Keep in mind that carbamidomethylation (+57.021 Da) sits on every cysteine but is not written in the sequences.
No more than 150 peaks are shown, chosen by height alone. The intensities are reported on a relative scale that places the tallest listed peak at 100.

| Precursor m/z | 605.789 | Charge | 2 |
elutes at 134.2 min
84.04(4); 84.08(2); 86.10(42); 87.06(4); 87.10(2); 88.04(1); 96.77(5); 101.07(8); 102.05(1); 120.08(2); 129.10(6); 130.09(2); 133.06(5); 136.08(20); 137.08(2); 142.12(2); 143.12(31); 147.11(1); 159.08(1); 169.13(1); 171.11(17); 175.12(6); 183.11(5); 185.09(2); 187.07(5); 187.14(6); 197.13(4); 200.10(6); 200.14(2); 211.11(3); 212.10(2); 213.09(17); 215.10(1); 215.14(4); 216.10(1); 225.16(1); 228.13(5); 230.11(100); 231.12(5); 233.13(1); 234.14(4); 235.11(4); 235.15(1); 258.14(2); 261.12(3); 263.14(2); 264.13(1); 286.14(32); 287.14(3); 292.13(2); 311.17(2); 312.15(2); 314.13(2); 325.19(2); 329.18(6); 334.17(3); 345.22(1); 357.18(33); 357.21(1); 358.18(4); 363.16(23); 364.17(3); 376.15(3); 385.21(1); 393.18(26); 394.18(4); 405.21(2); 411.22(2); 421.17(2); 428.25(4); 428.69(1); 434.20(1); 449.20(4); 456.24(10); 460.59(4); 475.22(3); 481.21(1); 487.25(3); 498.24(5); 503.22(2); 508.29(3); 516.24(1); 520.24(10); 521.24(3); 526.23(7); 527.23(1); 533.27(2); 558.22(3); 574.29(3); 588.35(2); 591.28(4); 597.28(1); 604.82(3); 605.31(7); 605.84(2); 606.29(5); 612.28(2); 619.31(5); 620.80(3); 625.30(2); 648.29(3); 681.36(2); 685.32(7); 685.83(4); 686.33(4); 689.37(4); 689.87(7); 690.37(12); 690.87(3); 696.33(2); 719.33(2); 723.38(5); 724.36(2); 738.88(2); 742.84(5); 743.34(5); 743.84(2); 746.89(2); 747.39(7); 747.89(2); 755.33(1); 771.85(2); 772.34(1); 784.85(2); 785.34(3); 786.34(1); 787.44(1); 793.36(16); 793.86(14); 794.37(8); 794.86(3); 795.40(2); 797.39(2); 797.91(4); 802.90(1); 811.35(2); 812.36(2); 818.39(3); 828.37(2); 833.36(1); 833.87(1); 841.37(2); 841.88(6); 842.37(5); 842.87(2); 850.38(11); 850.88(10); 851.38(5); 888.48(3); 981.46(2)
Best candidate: AVDAVYAQYPN
Assignment confidence: very high
PTMs: none
Molecular formula: C55H79N13O18
Theoretical neutral mass: 1209.5666 Da
Backbone bonds with an ion: 8 of 10
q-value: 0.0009
What each peak is: 84.04 -> immonium Q-NH3 | 87.06 -> immonium N | 88.04 -> immonium D | 101.07 -> immonium Q | 133.06 -> y1 | 136.08 -> immonium Y | 137.08 -> immonium Y+i | 143.12 -> a2 | 159.08 -> int. DA-CO | 171.11 -> b2 | 187.07 -> int. DA | 200.10 -> int. AQ | 212.10 -> y2-H2O | 213.09 -> y2-NH3 | 215.10 -> int. VD | 230.11 -> y2 | 231.12 -> y2+i | 233.13 -> int. YP-CO | 235.11 -> int. YA | 235.15 -> int. VY-CO | 258.14 -> a3 | 261.12 -> int. YP | 263.14 -> int. VY | 264.13 -> int. QY-CO | 286.14 -> b3 | 287.14 -> b3+i | 292.13 -> int. QY | 329.18 -> a4 | 334.17 -> int. AVY | 357.18 -> b4 | 358.18 -> b4+i | 363.16 -> int. YAQ | 364.17 -> int. YAQ+i | 376.15 -> y3-NH3 | 385.21 -> int. VDAV | 393.18 -> y3 | 394.18 -> y3+i | 405.21 -> int. AVYA | 428.25 -> a5 | 449.20 -> int. DAVY | 456.24 -> b5 | 503.22 -> y4-H2O | 526.23 -> int. YAQY | 527.23 -> int. YAQY+i | 597.28 -> parent-NH3(2+) | 619.31 -> b6 | 755.33 -> y6 | 818.39 -> b8 | 981.46 -> b9

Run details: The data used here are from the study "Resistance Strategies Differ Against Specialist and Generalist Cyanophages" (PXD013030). The sample: organism: Synechococcus; treatment: cyanophage infection. Enzyme: trypsin. Measured on Q Exactive (HCD).